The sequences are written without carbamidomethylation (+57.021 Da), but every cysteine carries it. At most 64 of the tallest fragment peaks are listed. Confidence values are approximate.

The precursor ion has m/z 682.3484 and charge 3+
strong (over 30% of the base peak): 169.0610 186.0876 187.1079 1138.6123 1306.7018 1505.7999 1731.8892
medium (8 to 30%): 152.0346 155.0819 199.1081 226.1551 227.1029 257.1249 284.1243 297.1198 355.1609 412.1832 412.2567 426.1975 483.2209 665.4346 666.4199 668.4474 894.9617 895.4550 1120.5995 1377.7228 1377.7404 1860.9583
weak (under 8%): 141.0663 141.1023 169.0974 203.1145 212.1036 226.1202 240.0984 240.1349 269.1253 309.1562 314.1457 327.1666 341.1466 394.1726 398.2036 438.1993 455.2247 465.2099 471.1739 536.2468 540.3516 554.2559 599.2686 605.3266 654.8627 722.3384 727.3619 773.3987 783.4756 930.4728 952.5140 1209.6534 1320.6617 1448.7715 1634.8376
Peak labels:
- internal-GP, 155.08
- b2-NH3, 169.06
- y2-H2O, 169.10
- b2, 186.09
- y2, 187.11
- internal-PE-CO, 199.11
- internal-AGP, 226.12
- internal-KP, 226.16
- internal-PE, 227.10
- b3-NH3, 240.10
- internal-AAP, 240.13
- b3, 257.12
- internal-GPE, 284.12
- b4-NH3, 297.12
- b4, 314.15
- internal-GPEG, 341.15
- internal-AGPE, 355.16
- b5-NH3, 394.17
- y4, 412.26
- internal-PEGAA, 426.20
- internal-PEED, 471.17
- y5, 540.35
- internal-PEEDK, 599.27
- y11++, 605.33
- y6, 668.45
- internal-PEEDKK, 727.36
- y7, 783.48
- y18++, 894.96
- y19++, 930.47
- y10-H2O, 1120.60
- y10, 1138.61
- y11, 1209.65
- y12, 1306.70
- y13, 1377.74
- y14, 1448.77
- y15, 1505.80
- y16, 1634.84
- y17, 1731.89
Call: GQAGPEGAAPAPEEDKKPKPA
Estimated probability: 99%
Modified residues: none
Calculated monoisotopic mass: 2044.0225 Da
Error: +0.4 ppm
Explained intensity: 78%
Backbone bonds with an ion: 15 of 20
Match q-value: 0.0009
Measured neutral mass: 2044.023 Da
Order not shown by the fragments: G1-Q2, P12-E14, P18-K19, P20-A21

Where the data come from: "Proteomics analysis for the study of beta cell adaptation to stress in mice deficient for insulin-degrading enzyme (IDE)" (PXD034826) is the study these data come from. Sample: Mus musculus. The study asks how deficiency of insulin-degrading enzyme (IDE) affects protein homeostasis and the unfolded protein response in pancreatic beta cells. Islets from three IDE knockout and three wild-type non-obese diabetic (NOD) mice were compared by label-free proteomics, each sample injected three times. Experimental condition: strain: NOD; material: pancreatic islets. Proteolytic enzyme: trypsin. Data acquired on timsTOF. Charge deconvolution was applied to those fragments whose charge was readable.